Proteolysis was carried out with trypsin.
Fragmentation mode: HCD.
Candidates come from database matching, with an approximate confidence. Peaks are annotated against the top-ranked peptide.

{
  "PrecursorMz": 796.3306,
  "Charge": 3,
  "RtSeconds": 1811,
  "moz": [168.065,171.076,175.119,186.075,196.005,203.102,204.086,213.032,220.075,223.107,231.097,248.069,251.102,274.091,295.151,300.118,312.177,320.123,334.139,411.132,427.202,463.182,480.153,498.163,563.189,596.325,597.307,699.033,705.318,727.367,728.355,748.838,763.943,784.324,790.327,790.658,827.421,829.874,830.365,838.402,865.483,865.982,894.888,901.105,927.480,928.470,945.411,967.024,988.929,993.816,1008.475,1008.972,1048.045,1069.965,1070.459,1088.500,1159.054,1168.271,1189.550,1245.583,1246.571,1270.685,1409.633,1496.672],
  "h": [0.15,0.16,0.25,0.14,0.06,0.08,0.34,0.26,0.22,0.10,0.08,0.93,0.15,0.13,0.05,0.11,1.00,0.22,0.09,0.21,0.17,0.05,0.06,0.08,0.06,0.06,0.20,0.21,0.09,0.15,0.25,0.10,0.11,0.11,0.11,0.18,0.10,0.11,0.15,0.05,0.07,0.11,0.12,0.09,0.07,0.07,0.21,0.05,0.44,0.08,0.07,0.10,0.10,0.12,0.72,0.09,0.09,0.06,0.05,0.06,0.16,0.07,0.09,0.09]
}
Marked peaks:
175.119,y1 +R
312.177,y2 +H
427.202,y3 +N[Deamidated]
597.307,y5 +GI
728.355,y6 +M
827.421,y7 +V
928.470,y8 +T
1088.500,y9 +C[Carbamidomethyl]
1189.550,y10 +T
1246.571,y11 +G
1409.633,y12 +Y
705.318,y12++
1496.672,y13 +S
748.838,y13++
830.365,y14++ +Y
894.888,y15++ +E
945.411,y16++ +T
988.929,y17++ +S
1070.459,y18++ +Y
248.069,b2 +SC[Carbamidomethyl]
411.132,b3 +Y
498.163,b4 +S
295.151,y2-NH3
480.153,b4-H2O
220.075,a2
790.327,precursor-H2O+++
790.658,precursor-NH3+++
203.102,int. TE-CO
223.107,int. YS-CO
231.097,int. TE
251.102,int. YS
Peptide call: SC[Carbamidomethyl]YSTEYSYGTC[Carbamidomethyl]TVMGIN[Deamidated]HR
Confidence in the match: very strong
Molecular formula: C99H147N27O36S3
Precursor error: +1.5 ppm
Intensity explained: 64%
Bond coverage: 17 of 19
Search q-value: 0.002